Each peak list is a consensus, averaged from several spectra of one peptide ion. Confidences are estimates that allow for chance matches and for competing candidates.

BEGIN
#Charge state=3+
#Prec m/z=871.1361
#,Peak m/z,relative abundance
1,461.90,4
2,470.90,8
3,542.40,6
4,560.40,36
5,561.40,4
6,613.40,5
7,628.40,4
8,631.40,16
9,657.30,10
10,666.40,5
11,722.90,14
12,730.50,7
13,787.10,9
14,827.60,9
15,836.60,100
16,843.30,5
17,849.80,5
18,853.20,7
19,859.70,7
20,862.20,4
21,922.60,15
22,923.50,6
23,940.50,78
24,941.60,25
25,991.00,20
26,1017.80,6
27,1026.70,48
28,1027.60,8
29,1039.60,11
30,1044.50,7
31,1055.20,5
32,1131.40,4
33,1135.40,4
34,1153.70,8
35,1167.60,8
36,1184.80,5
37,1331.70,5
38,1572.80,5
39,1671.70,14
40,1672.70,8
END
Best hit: TSIQEQDELSSLLQVPLVAGTINR, probability 90%
Molecular formula: C112H191N31O40
Theoretical neutral mass: 2610.3865 Da
Share of listed intensity explained: 81%
Source protein: Eukaryotic translation initiation factor 6 (tif6, O94476)
Protein positions: 165-188
Residues whose order the peaks leave open: T1-L9, S11-L12, P16-L17, T21-R24
Fragment assignments: 470.90: y9++, 560.40: y5, 561.40: y5 13C, 613.40: y6-H2O, 631.40: y6, 657.30: b12-H2O++, 666.40: b12++, 722.90: b13++, 730.50: y7, 787.10: b14++, 827.60: b15-H2O++, 836.60: b15++, 922.60: y9-H2O, 940.50: y9, 991.00: b18++, 1026.70: b19++, 1039.60: y10, 1044.50: b9, 1055.20: b20++, 1131.40: b10, 1167.60: y11, 1331.70: b12, 1572.80: b14, 1671.70: b15, 1672.70: b15 13C

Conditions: The analysed material came from Schizosaccharomyces pombe. These are CID spectra. Fragment masses are of low resolution, good to about 0.5 m/z.